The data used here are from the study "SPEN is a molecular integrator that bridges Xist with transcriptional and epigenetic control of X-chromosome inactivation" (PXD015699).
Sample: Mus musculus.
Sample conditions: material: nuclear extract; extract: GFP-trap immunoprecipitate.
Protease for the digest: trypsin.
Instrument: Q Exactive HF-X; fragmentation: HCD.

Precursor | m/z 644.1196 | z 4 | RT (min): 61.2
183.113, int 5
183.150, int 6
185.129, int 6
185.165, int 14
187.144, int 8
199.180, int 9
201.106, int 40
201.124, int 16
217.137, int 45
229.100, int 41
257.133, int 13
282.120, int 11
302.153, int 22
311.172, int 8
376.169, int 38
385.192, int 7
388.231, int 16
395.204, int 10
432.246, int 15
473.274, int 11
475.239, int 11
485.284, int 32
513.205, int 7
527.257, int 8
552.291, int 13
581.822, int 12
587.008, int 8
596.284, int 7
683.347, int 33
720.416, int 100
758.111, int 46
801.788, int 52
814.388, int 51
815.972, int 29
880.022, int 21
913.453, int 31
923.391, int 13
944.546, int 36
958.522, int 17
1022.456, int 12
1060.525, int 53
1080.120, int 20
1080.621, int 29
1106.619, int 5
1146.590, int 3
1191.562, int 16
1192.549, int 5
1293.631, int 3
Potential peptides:
  AVMISAIEKQKLVYILNRDAAAR (prob. 90%)
Modified residues: none
Molecular formula: C114H197N33O32S
Mass error: -1.2 ppm
Explained intensity: 38%
Bond coverage: 8 of 22
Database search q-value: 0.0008
Protein match: Splicing factor 3B subunit 3 (Sf3b3, Q921M3)
Residues: 129-151
Protein's organism: Mus musculus
Precursor neutral mass: 2572.449 Da
Residues the ladder does not order: A1-V2, S5-I7, Q10-V13, Y14-D19, A20-R23
Assigned peaks:
y4 388.231
y10^2 581.822
y14^2 815.972
y15^2 880.022
y16^2 944.546
y19^2 1080.120
y19^3 720.416
y20^3 758.111
y21^3 801.788
b3 302.153
y19^2+i 1080.621